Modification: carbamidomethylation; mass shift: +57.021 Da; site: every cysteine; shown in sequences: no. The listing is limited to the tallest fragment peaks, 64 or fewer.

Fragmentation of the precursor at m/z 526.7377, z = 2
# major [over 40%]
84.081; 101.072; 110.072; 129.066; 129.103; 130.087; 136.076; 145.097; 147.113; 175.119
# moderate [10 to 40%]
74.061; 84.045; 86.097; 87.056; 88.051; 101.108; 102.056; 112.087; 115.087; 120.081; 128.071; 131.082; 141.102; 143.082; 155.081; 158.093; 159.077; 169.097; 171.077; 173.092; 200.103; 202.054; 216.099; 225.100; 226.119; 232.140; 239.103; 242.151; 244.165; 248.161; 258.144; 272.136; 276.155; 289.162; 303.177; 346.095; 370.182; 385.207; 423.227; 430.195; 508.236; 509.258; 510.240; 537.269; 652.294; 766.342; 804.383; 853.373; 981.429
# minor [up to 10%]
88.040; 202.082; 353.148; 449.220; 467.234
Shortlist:
1. AGASNDNFEK: 99%
Mods: none | Formula: C43H65N13O18 | Explained intensity: 44% | Bonds covered: 9 of 9 | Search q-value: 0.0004 | Taxon: Caenorhabditis elegans | Stretches of unproven order: none
Peak identities: 84.045 is E-H2O immonium, 84.081 is K-NH3 immonium, 87.056 is N immonium, 88.040 is D immonium, 101.072 is a2, 101.108 is K immonium, 102.056 is E immonium, 120.081 is F immonium, 129.066 is b2, 129.103 is y1-H2O, 130.087 is y1-NH3, 147.113 is y1, 200.103 is b3, 216.099 is GAS internal, 258.144 is y2-H2O, 276.155 is y2, 423.227 is y3, 537.269 is y4, 652.294 is y5, 766.342 is y6, 853.373 is y7, 981.429 is y9

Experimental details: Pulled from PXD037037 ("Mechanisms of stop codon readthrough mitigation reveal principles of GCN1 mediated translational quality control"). Organisms in this study: Caenorhabditis elegans and Homo sapiens. Protein digestion was performed with trypsin. The fragmentation method was HCD, and the measurements were made on Q Exactive HF.